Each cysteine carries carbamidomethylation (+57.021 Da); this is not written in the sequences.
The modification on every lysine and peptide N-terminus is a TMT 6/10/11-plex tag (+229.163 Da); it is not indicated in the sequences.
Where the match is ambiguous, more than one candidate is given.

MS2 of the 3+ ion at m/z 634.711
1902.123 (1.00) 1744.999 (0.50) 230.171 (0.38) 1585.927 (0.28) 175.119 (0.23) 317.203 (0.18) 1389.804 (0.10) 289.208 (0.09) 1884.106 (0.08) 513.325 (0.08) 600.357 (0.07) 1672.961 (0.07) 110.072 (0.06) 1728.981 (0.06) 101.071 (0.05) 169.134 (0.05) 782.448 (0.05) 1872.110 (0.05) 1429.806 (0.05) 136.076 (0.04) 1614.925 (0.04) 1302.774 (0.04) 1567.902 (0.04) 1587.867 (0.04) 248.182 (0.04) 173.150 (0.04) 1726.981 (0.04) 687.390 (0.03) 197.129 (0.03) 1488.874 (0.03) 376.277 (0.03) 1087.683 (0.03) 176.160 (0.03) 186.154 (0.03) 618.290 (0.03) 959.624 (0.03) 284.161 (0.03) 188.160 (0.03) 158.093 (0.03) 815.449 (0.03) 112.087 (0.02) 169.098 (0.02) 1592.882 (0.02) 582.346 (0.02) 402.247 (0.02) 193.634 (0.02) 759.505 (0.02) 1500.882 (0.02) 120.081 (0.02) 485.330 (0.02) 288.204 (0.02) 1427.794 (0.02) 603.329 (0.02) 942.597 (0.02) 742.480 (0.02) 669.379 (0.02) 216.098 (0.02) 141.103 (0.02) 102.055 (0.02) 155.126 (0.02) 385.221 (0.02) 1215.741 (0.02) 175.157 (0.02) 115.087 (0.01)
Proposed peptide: SPVSSQQSLKNLR
Est. probability: 99%
Chemical formula: C76[13C]8H146N22[15N]2O25; Theoretical neutral mass: 1901.1100 Da; Backbone bonds with an ion: 11 of 12; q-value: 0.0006; Species: Homo sapiens; Observed mass: 1901.111 Da
Ion assignments: y1 at 175.119; y2 at 288.204; y3 at 402.247; y4 at 759.505; y6 at 959.624; y7 at 1087.683; y8 at 1215.741; y9 at 1302.774; y10 at 1389.804; y11 at 1488.874; y12 at 1585.927; b1 at 317.203; b3 at 513.325; b4 at 600.357; b5 at 687.390; b6 at 815.449; b10 at 1500.882; b11 at 1614.925; y1-17 at 158.093; y3-17 at 385.221; y4-17 at 742.480; y6-17 at 942.597; b4-18 at 582.346; b5-18 at 669.379; a1 at 289.208; a3 at 485.330; prec at 1902.123; int PVS at 284.161; imm. Q at 101.071; imm. R-17 at 112.087; tag ion at 230.171

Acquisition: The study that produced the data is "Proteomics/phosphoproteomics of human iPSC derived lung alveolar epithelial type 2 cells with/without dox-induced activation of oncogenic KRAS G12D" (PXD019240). Sampled organism(s): Homo sapiens. The sample: strain: iPSC line with NKX2-1 GFP and SFTPC tdTomato reporters; material: iPSC-derived alveolar epithelial type 2 cells; genotype: doxycycline-inducible KRAS G12D in AAVS1; extract: whole proteome; tmt mix: doxycycline vs vehicle. Digested with trypsin. The spectra were recorded on Q Exactive HF-X. Where isotope peaks gave a fragment's charge, it was converted to its singly charged m/z.